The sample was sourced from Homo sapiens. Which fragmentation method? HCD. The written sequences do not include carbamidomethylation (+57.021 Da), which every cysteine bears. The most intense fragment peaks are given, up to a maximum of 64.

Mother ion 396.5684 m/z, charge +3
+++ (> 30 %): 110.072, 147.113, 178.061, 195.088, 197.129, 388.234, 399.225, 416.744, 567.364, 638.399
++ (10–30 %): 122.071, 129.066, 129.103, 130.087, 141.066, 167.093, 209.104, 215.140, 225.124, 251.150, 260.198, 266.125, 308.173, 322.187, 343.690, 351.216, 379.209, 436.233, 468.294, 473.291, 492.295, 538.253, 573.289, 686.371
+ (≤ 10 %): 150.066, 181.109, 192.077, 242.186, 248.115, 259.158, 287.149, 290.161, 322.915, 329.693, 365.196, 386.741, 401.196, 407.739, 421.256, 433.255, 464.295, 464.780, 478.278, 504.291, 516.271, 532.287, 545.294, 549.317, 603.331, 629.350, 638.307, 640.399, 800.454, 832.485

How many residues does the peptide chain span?
Length: 11 residues.

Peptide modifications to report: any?
No modification to report.

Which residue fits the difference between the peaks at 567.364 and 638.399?
That is a gap of 71.035, so it matches alanine (A) (residue mass 71.037).

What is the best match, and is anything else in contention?
ELIGHAVAHLK (0.99)

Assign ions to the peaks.
110.07 = imm(H), 129.10 = y1-18, 130.09 = y1-17, 147.11 = y1, 215.14 = a2, 225.12 = b2-18, 242.19 = y2-18, 260.20 = y2, 266.13 = internal GHA, 308.17 = internal IGH, 322.19 = internal AHL, 365.20 = internal GHAV, 379.21 = internal IGHA, 388.23 = y7^2, 416.74 = y8^2, 421.26 = internal LIGH, 468.29 = y4, 473.29 = y9^2, 532.29 = b5-18, 567.36 = y5, 603.33 = b6-18, 638.40 = y6, 832.49 = y8

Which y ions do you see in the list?
y1, y2, y4, y5, y6, y7, y8 and y9.

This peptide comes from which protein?
Interferon-induced protein with tetratricopeptide repeats 2 (IFIT2, P09913), residues 314 to 324.

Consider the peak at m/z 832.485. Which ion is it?
m/z 832.485 is due to y8, that is, the last 8 residues (GHAVAHLK), charge 1+.